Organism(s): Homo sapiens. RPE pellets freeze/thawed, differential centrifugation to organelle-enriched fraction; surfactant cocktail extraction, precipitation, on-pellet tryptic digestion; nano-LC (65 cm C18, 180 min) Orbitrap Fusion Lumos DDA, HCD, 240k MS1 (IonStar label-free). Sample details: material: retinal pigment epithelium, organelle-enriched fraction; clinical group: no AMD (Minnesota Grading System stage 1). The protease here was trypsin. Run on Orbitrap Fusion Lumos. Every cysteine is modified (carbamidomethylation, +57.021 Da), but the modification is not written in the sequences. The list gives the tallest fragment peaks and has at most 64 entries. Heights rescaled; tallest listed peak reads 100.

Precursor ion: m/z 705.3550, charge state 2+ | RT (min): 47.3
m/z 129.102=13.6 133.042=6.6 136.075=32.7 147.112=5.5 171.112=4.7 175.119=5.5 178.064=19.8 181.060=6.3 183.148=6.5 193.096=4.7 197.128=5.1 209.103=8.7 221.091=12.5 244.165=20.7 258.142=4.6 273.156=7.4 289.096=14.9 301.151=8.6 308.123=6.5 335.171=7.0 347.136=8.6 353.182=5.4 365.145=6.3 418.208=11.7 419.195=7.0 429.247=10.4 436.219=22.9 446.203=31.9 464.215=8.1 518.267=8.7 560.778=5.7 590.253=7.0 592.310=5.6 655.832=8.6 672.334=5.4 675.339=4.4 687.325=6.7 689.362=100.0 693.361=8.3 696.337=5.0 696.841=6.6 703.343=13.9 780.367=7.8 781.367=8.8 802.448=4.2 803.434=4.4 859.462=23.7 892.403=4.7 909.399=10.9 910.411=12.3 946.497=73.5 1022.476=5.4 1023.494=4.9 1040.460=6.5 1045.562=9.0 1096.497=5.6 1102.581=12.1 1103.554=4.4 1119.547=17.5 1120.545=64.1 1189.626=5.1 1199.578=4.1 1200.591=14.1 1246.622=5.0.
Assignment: YGSGVSGIPYGQPK
Est. probability: 99%
Molecular formula: C64H96N16O20; Theoretical neutral mass: 1408.6987 Da; Intensity explained: 59%; Bond coverage: 12 of 13; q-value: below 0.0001; Species: Homo sapiens; Neutral mass: 1408.695 Da
Fragment ions:
147.112	y1
244.165	y2
429.247	y4
592.310	y5
689.362	y6
802.448	y7
859.462	y8
946.497	y9
1045.562	y10
1102.581	y11
1189.626	y12
1246.622	y13
221.091	b2
308.123	b3
365.145	b4
464.215	b5
129.102	y1-H2O
672.334	y6-NH3
347.136	b4-H2O
446.203	b5-H2O
590.253	b7-H2O
703.343	b8-H2O
193.096	a2
436.219	a5
696.841	prec-NH3^2
171.112	int. GI
258.142	int. SGI
301.151	int. GSGV
136.075	Y immonium
Looks chimeric with: CQPIEFDATGNR, 2+, precursor 704.32. Ions: y1 175.119, b2 289.096, y5 518.267, y7 780.367, y8 909.399, y10 1119.547